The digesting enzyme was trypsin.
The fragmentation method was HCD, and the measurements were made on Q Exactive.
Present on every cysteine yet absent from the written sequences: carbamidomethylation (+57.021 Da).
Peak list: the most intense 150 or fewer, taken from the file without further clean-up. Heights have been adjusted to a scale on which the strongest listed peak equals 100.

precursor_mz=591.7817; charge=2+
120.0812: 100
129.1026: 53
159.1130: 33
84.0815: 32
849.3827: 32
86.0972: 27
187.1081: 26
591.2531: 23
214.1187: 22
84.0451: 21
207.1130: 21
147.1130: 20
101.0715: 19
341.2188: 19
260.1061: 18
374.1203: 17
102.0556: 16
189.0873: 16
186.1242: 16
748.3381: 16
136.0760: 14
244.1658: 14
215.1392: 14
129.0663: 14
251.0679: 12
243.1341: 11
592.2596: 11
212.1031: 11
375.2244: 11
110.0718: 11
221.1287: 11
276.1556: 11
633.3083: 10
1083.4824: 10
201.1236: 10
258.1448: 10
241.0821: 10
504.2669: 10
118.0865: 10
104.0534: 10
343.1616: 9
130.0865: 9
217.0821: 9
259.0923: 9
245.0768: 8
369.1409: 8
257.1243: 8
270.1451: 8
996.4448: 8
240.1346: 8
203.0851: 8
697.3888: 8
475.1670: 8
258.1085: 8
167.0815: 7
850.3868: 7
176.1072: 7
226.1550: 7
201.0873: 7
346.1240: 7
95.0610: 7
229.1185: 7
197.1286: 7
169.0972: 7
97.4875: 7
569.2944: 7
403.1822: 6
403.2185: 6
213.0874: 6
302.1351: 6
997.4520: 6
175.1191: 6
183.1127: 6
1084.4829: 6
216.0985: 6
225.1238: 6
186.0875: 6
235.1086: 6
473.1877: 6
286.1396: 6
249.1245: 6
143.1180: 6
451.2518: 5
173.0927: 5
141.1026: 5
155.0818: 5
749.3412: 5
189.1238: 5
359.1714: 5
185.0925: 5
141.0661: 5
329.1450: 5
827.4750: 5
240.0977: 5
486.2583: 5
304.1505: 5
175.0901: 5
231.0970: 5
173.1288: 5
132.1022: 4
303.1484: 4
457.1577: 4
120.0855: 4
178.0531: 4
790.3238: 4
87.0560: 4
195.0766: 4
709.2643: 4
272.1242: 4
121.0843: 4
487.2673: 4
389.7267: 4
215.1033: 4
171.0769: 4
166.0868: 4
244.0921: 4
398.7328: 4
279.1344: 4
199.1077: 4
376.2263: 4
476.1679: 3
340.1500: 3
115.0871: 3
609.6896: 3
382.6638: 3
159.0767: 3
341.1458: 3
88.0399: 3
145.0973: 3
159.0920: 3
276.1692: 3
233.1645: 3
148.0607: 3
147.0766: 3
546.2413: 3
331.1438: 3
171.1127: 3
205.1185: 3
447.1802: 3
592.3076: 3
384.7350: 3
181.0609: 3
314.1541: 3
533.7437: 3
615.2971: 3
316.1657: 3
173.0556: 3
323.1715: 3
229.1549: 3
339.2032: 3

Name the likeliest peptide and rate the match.
VSFTN[Deamidated]EEVEK
Confidence: confident

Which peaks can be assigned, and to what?
imm E-H2O	84.05
imm K-NH3	84.08
imm E	102.06
imm F	120.08
imm F isotope	121.08
y1-H2O	129.10
y1-NH3	130.09
y1	147.11
a2	159.11
b2-H2O	169.10
b2	187.11
y2-H2O	258.14
y2	276.16
b3-H2O	316.17
internal TN[Deamidated]E	346.12
internal N[Deamidated]EE	374.12
y3	375.22
y3 isotope	376.23
internal N[Deamidated]EEV	473.19
internal TN[Deamidated]EE	475.17
internal TN[Deamidated]EE isotope	476.17
y4-H2O	486.26
y4	504.27
y5-H2O	615.30
y5	633.31
y6	748.34
y6 isotope	749.34
b7-H2O	790.32
y7	849.38
y7 isotope	850.39
y8	996.44
y8 isotope	997.45
y9	1083.48
y9 isotope	1084.48

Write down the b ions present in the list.
b2.